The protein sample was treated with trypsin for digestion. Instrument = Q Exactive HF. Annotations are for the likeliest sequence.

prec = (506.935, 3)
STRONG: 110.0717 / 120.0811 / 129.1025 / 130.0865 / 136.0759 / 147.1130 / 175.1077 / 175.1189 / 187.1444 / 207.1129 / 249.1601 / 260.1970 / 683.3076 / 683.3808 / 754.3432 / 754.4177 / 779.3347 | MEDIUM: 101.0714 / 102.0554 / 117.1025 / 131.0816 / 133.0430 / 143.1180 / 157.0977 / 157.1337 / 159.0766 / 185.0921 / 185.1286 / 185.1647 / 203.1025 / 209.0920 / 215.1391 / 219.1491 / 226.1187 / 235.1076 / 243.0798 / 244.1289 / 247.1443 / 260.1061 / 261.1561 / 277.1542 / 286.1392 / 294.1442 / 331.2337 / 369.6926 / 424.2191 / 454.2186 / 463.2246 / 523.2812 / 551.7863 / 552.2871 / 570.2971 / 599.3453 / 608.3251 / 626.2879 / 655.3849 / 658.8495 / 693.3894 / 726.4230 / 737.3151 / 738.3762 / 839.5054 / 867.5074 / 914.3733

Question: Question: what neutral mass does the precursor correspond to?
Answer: 1517.783 Da, i.e. (m/z − 1.00728) × 3.

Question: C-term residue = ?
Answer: K = lysine.

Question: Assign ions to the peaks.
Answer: 110.0717 [Imm-H], 129.1025 [y1-H2O], 130.0865 [y1-NH3], 131.0816 [y2(2+)], 136.0759 [Imm-Y], 147.1130 [y1], 175.1077 [a2], 185.0921 [b2-H2O], 203.1025 [b2], 244.1289 [y2-NH3], 261.1561 [y2], 286.1392 [b3-H2O], 424.2191 [y3], 523.2812 [y4], 551.7863 [y10(2+)], 552.2871 [y10(2+) 13C], 608.3251 [y11(2+)], 658.8495 [y12(2+)], 693.3894 [y6]

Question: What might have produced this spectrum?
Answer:
#1 TTTLGTNHAVVYNK, probability 0.99

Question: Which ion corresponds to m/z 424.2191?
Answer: The ion y3 gives the peak at m/z 424.2191; it corresponds to the last 3 residues (YNK), charge 1+.

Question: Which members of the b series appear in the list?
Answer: b2.

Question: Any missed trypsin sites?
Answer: None were missed.

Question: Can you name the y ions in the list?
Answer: y1, y2, y3, y4, y6, y10, y11 and y12.